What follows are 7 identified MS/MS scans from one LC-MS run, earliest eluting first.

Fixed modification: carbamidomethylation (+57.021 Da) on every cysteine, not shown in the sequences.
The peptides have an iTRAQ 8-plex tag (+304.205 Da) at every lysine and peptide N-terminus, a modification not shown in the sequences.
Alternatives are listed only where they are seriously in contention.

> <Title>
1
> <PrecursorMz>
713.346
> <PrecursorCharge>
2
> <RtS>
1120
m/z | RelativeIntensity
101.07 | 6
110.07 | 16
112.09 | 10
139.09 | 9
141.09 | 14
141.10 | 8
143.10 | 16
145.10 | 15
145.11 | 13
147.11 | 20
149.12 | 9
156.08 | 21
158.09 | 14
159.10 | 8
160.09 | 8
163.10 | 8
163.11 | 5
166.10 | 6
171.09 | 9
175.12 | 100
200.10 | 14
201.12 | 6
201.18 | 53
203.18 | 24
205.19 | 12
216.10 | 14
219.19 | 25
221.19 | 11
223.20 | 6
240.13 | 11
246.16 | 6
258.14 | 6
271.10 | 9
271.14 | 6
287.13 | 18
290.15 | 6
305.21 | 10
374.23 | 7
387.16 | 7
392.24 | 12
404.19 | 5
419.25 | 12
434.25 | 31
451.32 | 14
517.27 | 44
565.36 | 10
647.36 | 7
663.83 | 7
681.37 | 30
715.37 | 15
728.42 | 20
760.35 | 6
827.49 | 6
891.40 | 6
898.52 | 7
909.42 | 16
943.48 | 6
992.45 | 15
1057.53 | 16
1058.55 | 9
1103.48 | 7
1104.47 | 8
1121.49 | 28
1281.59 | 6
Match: ETMQN[Deamidated]LNDR
Probability: 90%
Other candidates: ETMQ[Deamidated]NLNDR [5%]
Positional isomers that this scan does not fully resolve.
Chemical formula: C50[13C]7H96N17[15N]O22S; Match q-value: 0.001
Peak assignments, taking the likeliest candidate: {"y1": 175.12, "y2": 290.15, "y3": 404.19, "y4": 517.27, "y6": 760.35, "y7": 891.40, "y8": 992.45, "b1": 434.25, "b5": 909.42, "y1-NH3": 158.09, "y3-NH3": 387.16, "Imm-Q": 101.07, "Imm-R-NH3": 112.09}

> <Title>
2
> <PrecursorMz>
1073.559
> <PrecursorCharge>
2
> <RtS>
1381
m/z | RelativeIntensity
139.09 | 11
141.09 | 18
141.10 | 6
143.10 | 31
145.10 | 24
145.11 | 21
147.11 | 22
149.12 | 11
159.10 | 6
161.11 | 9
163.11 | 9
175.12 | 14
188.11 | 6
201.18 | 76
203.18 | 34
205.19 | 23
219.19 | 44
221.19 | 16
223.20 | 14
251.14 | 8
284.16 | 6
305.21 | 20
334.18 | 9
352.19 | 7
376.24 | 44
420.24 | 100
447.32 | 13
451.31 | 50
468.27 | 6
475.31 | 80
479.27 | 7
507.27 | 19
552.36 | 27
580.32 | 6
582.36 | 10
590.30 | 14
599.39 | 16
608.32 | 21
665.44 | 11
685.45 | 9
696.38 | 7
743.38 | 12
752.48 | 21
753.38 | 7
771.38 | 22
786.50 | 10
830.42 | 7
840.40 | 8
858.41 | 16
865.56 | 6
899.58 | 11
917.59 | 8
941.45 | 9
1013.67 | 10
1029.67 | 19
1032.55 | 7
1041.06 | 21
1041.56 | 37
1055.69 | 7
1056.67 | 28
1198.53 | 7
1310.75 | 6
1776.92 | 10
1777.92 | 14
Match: DSTYSM[Oxidation]SSTLSLTK as its M+1 isotope
Probability: 99%
Chemical formula: C77[13C]14H153N21[15N]2O33S; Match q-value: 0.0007
Peak assignments: {"y1": 451.31, "y2": 552.36, "y3": 665.44, "y4": 752.48, "y5": 865.56, "b1": 420.24, "b2": 507.27, "b3": 608.32, "b4": 771.38, "b5": 858.41, "b3-H2O": 590.30, "b5-H2O": 840.40, "b6-CH4SO": 941.45, "a2": 479.27, "a3": 580.32, "a4": 743.38, "a5": 830.42, "prec-CH4SO 2+": 1041.06, "intact tag": 305.21, "prec-CH4SO 2+ isotope": 1041.56}

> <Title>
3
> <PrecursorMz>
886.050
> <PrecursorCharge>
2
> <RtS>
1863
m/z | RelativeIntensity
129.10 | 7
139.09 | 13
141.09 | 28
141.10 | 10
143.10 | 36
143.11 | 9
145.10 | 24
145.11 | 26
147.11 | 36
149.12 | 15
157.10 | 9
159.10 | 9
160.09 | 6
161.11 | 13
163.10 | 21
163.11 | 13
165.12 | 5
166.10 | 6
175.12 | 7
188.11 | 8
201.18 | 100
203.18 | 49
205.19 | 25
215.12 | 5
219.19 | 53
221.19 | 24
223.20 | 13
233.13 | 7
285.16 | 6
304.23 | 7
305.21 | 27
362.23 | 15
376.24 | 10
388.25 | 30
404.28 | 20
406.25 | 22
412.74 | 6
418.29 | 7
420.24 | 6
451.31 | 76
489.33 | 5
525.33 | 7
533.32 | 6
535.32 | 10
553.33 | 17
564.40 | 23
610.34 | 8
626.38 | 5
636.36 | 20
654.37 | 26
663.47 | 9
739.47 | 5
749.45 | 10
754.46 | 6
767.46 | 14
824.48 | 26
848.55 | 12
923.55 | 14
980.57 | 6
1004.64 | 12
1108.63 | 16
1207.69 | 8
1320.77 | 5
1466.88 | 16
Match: TFTIGVGQVIK
Probability: 99%
Chemical formula: C68[13C]14H139N19[15N]2O21; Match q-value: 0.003; Taxon: Microcystis aeruginosa
Peak assignments: {"y1": 451.31, "y2": 564.40, "y3": 663.47, "y5": 848.55, "y7": 1004.64, "b1": 406.25, "b2": 553.33, "b3": 654.37, "b4": 767.46, "b5": 824.48, "b6": 923.55, "b7": 980.57, "b8": 1108.63, "b9": 1207.69, "b10": 1320.77, "b2-H2O": 535.32, "b3-H2O": 636.36, "b4-H2O": 749.45, "a2": 525.33, "a3": 626.38, "a4": 739.47, "internal VGQ": 285.16}

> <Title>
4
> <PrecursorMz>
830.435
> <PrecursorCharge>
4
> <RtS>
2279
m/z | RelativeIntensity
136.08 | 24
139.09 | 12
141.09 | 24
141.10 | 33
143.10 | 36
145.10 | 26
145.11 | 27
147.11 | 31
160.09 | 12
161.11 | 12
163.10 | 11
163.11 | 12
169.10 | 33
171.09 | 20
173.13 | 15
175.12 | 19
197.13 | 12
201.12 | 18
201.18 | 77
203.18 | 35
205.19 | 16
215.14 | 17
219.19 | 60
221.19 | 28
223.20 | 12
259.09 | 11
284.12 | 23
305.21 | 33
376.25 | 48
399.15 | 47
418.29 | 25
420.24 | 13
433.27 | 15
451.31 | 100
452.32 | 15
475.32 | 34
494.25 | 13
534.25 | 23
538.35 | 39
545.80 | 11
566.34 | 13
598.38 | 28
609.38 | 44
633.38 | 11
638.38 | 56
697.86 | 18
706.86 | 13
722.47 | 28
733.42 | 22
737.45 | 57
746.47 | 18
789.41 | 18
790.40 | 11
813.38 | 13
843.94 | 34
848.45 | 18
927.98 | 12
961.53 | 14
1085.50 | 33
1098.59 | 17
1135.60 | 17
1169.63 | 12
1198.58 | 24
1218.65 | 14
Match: AVYVPADDLTDPAPATTFAHLDGTTVLSR
Probability: 90%
Chemical formula: C141[13C]7H232N37[15N]O48; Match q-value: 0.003; Taxon: Microcystis aeruginosa
Peak assignments: {"y1": 175.12, "y7": 733.42, "y8": 848.45, "y9": 961.53, "y10": 1098.59, "y11": 1169.63, "y16 2+": 843.94, "y18 2+": 927.98, "b1": 376.25, "b2": 475.32, "b3": 638.38, "b4": 737.45, "b8": 1135.60, "y23-H2O 2+": 1198.58, "internal PAD": 284.12, "internal PADD": 399.15, "Imm-Y": 136.08, "intact tag": 305.21}

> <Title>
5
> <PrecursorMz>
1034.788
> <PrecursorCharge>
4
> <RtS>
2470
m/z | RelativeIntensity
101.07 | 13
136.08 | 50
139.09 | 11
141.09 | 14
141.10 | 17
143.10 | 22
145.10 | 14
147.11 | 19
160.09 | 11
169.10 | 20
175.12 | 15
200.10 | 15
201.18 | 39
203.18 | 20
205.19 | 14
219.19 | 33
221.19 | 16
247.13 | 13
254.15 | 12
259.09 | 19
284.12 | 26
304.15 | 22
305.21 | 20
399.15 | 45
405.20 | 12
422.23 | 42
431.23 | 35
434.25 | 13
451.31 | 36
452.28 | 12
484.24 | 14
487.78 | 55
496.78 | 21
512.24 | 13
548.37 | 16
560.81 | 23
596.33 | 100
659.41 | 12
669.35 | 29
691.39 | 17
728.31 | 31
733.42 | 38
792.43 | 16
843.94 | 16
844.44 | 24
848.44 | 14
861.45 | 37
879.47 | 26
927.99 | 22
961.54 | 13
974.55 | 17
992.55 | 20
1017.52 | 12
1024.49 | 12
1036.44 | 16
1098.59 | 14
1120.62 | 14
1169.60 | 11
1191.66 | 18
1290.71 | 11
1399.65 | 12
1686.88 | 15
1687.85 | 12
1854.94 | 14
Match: EGSITSIQAVYVPADDLTDPAPATTFAHLDGTTVLSR as its M+2 isotope
Probability: 90%
Chemical formula: C175[13C]7H289N46[15N]O62; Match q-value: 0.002; Taxon: Microcystis aeruginosa
Peak assignments: {"y1": 175.12, "y7": 733.42, "y8": 848.44, "y9": 961.54, "y10": 1098.59, "y11": 1169.60, "y16": 1686.88, "y16 2+": 843.94, "y18": 1854.94, "y18 2+": 927.99, "b1": 434.25, "b4": 691.39, "b5": 792.43, "b6": 879.47, "b7": 992.55, "b8": 1120.62, "b9": 1191.66, "b10": 1290.71, "b6-H2O": 861.45, "b7-H2O": 974.55, "internal PAD": 284.12, "internal PADD": 399.15, "internal PADDL": 512.24, "Imm-Q": 101.07, "Imm-Y": 136.08, "intact tag": 305.21, "y16 2+ isotope": 844.44}

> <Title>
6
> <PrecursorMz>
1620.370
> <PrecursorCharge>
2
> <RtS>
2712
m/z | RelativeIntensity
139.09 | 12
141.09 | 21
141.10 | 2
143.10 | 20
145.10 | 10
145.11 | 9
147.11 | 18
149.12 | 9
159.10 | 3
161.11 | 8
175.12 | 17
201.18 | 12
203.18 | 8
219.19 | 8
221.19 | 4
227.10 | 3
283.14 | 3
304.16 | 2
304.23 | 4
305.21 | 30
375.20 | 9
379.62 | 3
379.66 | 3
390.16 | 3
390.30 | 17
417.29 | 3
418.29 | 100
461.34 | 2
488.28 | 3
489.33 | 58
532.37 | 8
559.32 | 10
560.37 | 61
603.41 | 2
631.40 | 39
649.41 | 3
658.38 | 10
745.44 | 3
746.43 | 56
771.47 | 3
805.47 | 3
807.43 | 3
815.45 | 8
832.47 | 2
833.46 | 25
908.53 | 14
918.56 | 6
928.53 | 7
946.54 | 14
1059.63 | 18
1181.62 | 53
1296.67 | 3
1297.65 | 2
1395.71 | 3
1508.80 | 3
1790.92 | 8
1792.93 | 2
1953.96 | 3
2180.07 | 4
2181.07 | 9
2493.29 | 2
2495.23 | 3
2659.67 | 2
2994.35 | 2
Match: IAAAN[Deamidated]SILPEYPADIVDGSEHIVALAER
Probability: 90%
Chemical formula: C137[13C]7H231N36[15N]O47; Taxon: Microcystis aeruginosa
Peak assignments: {"y1": 175.12, "y2": 304.16, "y3": 375.20, "y4": 488.28, "y5": 559.32, "y6": 658.38, "y7": 771.47, "y8": 908.53, "y11": 1181.62, "y13": 1395.71, "y14": 1508.80, "y20": 2181.07, "b1": 418.29, "b2": 489.33, "b3": 560.37, "b4": 631.40, "b5": 746.43, "b6": 833.46, "b7": 946.54, "b8": 1059.63, "b6-H2O": 815.45, "b7-H2O": 928.53, "a1": 390.30, "a2": 461.34, "a3": 532.37, "a6": 805.47, "a7": 918.56, "internal PE": 227.10, "internal PEY": 390.16}

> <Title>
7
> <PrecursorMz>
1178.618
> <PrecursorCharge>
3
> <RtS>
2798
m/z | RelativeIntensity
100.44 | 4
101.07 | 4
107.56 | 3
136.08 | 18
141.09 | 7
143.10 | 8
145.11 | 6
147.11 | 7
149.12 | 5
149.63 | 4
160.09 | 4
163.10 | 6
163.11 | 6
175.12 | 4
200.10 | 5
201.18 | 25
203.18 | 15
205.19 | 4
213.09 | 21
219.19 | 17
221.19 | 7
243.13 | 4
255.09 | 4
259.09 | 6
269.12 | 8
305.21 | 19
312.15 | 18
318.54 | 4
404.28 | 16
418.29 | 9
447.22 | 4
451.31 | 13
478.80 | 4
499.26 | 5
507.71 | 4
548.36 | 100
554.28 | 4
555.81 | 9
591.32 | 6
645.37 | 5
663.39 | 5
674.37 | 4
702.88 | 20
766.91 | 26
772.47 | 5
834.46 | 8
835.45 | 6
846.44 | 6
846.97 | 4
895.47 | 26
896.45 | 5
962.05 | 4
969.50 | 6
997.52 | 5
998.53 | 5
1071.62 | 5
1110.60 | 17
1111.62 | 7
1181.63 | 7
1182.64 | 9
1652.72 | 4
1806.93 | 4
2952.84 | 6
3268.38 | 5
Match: LGPFDYLAQGTLYPDVIESADSNVDPK as its M+1 isotope
Probability: 85%
Chemical formula: C146[13C]14H246N36[15N]2O51; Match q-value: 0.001; Taxon: Microcystis aeruginosa
Peak assignments: {"y1": 451.31, "y2": 548.36, "y3": 663.39, "y14 2+": 895.47, "b1": 418.29, "b5": 834.46, "b6": 997.52, "b7": 1110.60, "b8": 1181.63, "internal PDV": 312.15, "internal PDVIE": 554.28, "Imm-Q": 101.07, "Imm-Y": 136.08, "intact tag": 305.21, "b8 isotope": 1182.64}

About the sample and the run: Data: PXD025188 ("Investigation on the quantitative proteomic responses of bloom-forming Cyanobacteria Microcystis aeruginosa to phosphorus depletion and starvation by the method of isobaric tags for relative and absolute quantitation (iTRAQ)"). This sample is of Microcystis aeruginosa origin. Sample conditions: strain: FACHB-905; material: cells; medium: BG-11 with varied phosphorus; time: 7 days; mixed conditions: phosphorus 5.4 mg/L (2 replicates), 0.054 mg/L (3 replicates), 0 mg/L (3 replicates); fraction: SCX fraction 5. The protein sample was treated with trypsin for digestion. Acquired on Q Exactive HF with HCD.